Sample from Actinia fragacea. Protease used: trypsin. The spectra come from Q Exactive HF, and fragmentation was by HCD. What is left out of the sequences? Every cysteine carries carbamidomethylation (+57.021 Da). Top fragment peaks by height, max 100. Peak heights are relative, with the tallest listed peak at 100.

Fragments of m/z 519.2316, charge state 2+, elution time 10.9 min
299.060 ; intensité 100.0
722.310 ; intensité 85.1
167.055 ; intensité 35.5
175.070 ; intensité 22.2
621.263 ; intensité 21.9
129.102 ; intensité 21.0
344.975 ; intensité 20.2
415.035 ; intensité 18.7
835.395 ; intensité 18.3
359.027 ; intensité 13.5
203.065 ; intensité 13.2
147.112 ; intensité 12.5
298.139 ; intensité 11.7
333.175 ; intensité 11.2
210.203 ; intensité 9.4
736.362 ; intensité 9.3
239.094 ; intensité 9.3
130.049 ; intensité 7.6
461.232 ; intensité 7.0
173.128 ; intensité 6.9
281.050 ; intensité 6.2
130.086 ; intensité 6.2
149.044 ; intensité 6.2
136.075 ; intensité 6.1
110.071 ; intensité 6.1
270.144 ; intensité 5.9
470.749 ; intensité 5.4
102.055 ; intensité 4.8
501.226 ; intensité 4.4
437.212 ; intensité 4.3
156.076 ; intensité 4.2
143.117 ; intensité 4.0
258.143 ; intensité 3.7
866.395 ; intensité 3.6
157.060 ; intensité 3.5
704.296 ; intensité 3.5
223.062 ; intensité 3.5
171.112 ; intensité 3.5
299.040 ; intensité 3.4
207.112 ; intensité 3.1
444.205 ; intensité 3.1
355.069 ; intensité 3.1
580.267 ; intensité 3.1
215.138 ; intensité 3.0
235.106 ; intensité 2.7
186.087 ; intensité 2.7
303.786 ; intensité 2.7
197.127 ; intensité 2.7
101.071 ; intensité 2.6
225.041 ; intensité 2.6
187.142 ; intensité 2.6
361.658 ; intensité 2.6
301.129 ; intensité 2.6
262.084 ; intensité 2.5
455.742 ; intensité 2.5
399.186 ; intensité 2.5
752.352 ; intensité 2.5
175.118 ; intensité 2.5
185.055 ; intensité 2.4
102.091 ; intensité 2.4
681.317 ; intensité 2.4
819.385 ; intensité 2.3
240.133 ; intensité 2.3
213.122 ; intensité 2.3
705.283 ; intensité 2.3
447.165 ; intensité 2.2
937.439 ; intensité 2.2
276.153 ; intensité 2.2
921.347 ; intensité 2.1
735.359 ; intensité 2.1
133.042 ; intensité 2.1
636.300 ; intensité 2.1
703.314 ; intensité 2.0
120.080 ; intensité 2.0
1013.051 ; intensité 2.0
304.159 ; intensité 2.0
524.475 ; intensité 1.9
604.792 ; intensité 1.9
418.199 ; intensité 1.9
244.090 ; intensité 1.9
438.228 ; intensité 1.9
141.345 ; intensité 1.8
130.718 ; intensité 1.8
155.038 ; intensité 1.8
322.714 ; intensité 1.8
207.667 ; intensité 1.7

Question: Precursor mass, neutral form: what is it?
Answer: The expression (m/z − 1.00728) × 2 evaluates to 1036.449 Da.

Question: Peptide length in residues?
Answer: It has 9 residues.

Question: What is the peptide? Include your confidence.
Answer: DSITCQGEK (99%)

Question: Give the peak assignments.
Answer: 147.112 [y1], 276.153 [y2], 333.175 [y3], 461.232 [y4], 621.263 [y5], 722.310 [y6], 361.658 [y6++], 835.395 [y7], 418.199 [y7++], 203.065 [b2], 705.283 [b6], 129.102 [y1-H2O], 130.086 [y1-NH3], 258.143 [y2-H2O], 444.205 [y4-NH3], 704.296 [y6-H2O], 185.055 [b2-H2O], 298.139 [b3-H2O], 399.186 [b4-H2O], 175.070 [a2], 447.165 [int(TCQG)], 101.071 [imm Q], 102.055 [imm E], 133.042 [imm C(cam)]

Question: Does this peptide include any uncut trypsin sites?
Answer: No missed cleavages.